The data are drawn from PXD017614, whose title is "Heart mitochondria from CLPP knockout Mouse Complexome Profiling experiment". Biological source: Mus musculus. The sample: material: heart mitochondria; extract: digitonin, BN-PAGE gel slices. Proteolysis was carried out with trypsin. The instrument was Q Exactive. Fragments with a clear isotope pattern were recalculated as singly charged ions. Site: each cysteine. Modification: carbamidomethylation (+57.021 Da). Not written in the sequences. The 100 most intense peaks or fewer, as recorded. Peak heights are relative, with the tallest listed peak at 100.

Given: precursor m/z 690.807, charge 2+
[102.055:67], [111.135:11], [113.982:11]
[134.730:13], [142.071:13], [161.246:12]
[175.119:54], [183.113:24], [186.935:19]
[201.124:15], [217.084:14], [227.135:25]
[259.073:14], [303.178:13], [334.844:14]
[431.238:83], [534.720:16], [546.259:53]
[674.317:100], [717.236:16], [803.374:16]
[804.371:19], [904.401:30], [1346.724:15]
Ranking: {"LSEM(+15.99)TEQDQQR": "very strong"}
Chemical formula: C53H89N17O24S
Matched intensity: 70%
Source protein: Creatine kinase S-type, mitochondrial (Ckmt2, Q6P8J7)
Residues: 210-220
Protein's organism: Mus musculus
Stretches of unproven order: L1-S2, E3-M4
What each peak is:
  674.317 y(5)
  431.238 y(3)
  102.055 imm(E)
  175.119 y(1)
  546.259 y(4)
  904.401 y(7)
  183.113 b(2)-18
  803.374 y(6)
  201.124 b(2)
  217.084 internal SE
  303.178 y(2)